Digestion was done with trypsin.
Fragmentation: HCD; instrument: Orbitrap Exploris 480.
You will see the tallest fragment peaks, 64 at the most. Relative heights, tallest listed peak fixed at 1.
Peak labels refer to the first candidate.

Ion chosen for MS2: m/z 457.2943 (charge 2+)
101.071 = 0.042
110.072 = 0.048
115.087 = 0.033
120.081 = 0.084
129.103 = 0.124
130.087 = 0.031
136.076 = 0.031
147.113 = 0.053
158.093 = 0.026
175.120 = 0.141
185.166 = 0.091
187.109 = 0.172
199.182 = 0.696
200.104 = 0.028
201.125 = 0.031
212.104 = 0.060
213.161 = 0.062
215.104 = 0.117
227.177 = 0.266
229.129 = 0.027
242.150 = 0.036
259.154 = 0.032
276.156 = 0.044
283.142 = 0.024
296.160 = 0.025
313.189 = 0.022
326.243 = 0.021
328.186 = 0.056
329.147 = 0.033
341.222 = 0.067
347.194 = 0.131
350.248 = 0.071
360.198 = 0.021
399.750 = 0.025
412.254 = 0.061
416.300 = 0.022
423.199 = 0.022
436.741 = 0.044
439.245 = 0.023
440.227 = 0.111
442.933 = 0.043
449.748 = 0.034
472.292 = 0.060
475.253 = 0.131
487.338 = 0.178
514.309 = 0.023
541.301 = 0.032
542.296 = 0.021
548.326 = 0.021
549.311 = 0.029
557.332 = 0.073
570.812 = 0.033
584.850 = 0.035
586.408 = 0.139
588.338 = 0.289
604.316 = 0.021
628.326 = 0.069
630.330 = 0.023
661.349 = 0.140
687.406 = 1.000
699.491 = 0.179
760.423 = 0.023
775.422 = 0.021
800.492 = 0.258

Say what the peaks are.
[(101.071, "Imm-Q"), (129.103, "y1-18"), (130.087, "y1-17"), (147.113, "y1"), (185.166, "int. IV-28"), (199.182, "a2"), (200.104, "int. QA"), (213.161, "int. IV"), (227.177, "b2"), (242.150, "int. LQ"), (276.156, "y2"), (313.189, "int. LQA"), (326.243, "b3"), (329.147, "int. QAE"), (341.222, "int. VLQ"), (347.194, "y3"), (412.254, "int. VLQA"), (475.253, "y4"), (588.338, "y5"), (687.406, "y6"), (800.492, "y7")]

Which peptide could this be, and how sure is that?
1) IIVLQAEK, probability 99%

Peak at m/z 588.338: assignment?
m/z 588.338 is identified as y5, representing the last 5 residues (LQAEK), charge 1+.

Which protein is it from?
CheW-like domain protein (DEACI_0274, A0A8S0WHX1), residues 75 to 82.

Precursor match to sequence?
Calculation gives m/z 457.2895, hence an error of +10.5 ppm.